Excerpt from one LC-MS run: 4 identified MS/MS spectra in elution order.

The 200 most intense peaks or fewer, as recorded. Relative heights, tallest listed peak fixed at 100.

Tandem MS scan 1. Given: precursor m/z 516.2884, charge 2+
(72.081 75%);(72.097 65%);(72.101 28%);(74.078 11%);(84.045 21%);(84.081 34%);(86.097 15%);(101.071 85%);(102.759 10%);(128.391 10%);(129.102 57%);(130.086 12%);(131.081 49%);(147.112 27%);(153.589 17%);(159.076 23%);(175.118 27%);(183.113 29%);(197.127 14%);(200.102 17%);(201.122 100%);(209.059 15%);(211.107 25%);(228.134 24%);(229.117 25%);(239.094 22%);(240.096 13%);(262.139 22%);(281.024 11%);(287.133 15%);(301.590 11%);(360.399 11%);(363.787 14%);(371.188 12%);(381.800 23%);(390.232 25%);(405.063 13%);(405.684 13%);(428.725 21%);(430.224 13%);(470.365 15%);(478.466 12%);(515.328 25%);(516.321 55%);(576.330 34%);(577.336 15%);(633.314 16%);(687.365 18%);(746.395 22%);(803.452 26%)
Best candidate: EVVQSVKDK, 99%
Modifications: none; Molecular formula: C44H78N12O16; Observed mass: 1030.562 Da
Peak annotations: imm. V 72.081, imm. E-18 84.045, imm. K-17 84.081, imm. Q 101.071, y1-18 129.102, y1-17 130.086, y1 147.112, a2 201.122, b2-18 211.107, b2 229.117, y2 262.139, y3 390.232, internal SVKD 430.224, y5 576.330, y5+i 577.336, y6-17 687.365, y7 803.452

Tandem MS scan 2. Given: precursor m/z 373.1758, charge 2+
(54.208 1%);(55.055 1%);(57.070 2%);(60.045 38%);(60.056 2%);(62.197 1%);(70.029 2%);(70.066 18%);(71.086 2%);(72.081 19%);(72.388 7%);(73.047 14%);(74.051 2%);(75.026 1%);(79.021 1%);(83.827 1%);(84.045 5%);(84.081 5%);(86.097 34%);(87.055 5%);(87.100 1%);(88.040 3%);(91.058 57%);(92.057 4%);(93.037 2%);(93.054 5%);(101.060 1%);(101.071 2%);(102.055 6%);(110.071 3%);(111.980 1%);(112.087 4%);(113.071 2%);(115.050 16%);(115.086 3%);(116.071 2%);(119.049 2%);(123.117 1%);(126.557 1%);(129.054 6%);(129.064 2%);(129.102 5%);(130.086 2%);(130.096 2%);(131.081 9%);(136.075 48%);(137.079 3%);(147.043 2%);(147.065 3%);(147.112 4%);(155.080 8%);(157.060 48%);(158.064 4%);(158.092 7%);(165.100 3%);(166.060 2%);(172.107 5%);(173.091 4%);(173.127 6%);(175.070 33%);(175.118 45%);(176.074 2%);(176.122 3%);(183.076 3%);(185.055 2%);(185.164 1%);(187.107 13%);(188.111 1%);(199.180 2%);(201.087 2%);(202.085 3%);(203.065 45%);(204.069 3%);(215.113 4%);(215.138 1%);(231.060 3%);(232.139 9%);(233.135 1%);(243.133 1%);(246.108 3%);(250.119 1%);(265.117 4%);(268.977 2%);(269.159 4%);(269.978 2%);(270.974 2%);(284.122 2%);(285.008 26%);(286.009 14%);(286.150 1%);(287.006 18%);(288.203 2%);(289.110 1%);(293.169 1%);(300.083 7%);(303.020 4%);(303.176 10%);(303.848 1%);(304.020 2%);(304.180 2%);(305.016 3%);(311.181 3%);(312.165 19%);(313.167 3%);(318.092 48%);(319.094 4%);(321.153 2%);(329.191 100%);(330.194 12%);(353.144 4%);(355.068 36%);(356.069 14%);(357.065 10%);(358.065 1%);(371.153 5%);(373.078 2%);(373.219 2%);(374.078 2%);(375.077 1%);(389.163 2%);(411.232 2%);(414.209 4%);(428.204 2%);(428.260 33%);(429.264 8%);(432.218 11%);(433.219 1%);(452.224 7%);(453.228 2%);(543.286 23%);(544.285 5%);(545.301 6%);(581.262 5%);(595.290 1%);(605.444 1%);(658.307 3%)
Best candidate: SDDVPGR, 99%
Modifications: none; Molecular formula: C29H48N10O13; Observed mass: 744.337 Da
Peak annotations: a1 60.045, imm. P 70.066, imm. V 72.081, imm. D 88.040, imm. R-17 112.087, internal PG 155.080, y1-17 158.092, a2 175.070, y1 175.118, a2+i 176.074, y1+i 176.122, b2-18 185.055, b2 203.065, b2+i 204.069, y2-17 215.113, internal DD 231.060, y2 232.139, b3-18 300.083, y3-18 311.181, y3-17 312.165, y3-17+i 313.167, b3 318.092, b3+i 319.094, y3 329.191, y3+i 330.194, y4-17 411.232, y4 428.260, y4+i 429.264, y5 543.286, y5+i 544.285, y6 658.307

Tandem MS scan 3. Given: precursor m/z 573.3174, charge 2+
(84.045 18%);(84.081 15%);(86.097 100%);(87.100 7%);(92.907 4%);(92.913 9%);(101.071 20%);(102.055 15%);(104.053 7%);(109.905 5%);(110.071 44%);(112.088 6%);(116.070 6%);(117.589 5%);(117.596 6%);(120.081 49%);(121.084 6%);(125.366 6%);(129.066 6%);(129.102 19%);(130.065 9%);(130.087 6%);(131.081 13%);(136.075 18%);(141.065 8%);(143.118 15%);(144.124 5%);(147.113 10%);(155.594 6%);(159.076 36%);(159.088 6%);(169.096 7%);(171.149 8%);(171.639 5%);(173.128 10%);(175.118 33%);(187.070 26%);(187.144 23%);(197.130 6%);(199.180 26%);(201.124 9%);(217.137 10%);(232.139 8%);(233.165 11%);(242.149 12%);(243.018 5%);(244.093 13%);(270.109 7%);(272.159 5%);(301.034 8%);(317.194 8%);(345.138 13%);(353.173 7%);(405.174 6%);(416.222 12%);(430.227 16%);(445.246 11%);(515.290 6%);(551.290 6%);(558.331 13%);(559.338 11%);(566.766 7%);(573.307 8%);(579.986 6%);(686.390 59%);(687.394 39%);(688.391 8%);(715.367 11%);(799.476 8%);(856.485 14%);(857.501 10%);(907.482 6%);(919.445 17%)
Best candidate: LLGFAEVPGSR, 98%
Modifications: none; Molecular formula: C52H84N14O15; Observed mass: 1144.620 Da
Peak annotations: imm. E-18 84.045, imm. L/I 86.097, imm. L/I+i 87.100, imm. E 102.055, imm. R-17 112.088, imm. F 120.081, imm. F+i 121.084, y1 175.118, a2 199.180, internal GFAE 405.174, y4 416.222, y5 515.290, y7 715.367, y9 919.445

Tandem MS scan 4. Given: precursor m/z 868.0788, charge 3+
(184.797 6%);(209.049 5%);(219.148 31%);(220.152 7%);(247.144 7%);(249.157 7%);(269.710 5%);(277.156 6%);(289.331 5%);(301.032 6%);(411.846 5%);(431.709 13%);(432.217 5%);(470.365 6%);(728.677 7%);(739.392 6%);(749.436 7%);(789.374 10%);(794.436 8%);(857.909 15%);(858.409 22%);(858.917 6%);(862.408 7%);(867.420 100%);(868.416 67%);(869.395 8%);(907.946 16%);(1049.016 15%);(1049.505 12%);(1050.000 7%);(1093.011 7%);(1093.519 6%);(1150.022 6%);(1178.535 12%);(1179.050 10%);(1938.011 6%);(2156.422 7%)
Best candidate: FVGDSPWVHLDIASTDWSERER, 90%
Modifications: none; Molecular formula: C116H168N32O37; Observed mass: 2601.215 Da
Peak annotations: a2 219.148, a2+i 220.152, b2 247.144, y6(2+) 431.709, y13(2+) 789.374, y14(2+) 857.909, y14(2+)+i 858.409, y14(2+)+2i 858.917, y6 862.408, y17(2+) 1049.016, b20(2+) 1150.022, y20(2+) 1178.535

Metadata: Organism(s): Nitrospira moscoviensis. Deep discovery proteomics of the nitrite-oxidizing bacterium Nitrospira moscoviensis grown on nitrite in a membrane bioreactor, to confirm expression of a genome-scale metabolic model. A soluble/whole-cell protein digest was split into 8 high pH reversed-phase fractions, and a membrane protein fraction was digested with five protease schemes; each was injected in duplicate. Digested with trypsin. Recorded on Q Exactive.